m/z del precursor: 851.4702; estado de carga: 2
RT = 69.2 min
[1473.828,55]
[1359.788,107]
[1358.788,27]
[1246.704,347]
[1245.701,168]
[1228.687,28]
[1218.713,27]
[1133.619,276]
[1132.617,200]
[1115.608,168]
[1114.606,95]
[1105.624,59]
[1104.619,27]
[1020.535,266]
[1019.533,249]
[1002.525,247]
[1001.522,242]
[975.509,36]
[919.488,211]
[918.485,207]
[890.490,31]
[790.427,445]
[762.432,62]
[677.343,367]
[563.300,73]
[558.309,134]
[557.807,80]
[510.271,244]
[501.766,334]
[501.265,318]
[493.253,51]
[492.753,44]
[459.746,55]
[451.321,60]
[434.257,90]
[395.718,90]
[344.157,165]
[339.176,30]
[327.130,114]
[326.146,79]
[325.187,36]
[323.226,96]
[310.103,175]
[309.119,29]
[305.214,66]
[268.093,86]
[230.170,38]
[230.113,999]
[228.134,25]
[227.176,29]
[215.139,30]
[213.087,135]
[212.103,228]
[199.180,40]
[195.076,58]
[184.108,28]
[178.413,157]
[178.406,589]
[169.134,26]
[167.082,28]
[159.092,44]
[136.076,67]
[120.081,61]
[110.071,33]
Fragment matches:
ion	m/z
y2 +PN	230.113
y3 +N	344.157
b1 +(tmtpro)-E	434.257
b2 +E	563.300
b3 +N	677.343
b4 +I	790.427
b5 +Q	918.485
b6 +T	1019.533
b7 +L	1132.617
b8 +L	1245.701
b9 +I	1358.788
y2-H2O	212.103
y2-NH3	213.087
y3-H2O	326.146
y3-NH3	327.130
b6-H2O	1001.522
b7-H2O	1114.606
a4	762.432
a5	890.490
a7	1104.619
internal LL-CO	199.180
internal TL	215.139
internal LL	227.176
internal NI	228.134
internal INP	325.187
tag ion	305.214
b5 isotope	919.488
b6-H2O isotope	1002.525
b6 isotope	1020.535
b7 isotope	1133.619
First choice: (tmtpro)-EENIQTLLINPN
How sure: confident
Calculated mass: 1700.9270 Da; Bond coverage: 10 of 11; Precursor neutral mass: 1700.926 Da; Order not fixed by the main ion series: P11-N12

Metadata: Sample organism: Homo sapiens. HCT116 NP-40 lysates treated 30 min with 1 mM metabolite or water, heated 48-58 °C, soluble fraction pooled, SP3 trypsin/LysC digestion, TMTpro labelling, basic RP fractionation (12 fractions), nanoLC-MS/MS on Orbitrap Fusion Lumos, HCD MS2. The sample: strain: HCT116; material: cell lysate; extract: soluble fraction after 48-58 °C heat gradient; multiplexed treatments: water control, O-acetyl-ADP-ribose, ADP-ribose, nicotinamide, NAD, AMP (1 mM each). Enzymatic digestion was performed using trypsin. Instrument used: Orbitrap Fusion Lumos. Fragmentation used: HCD.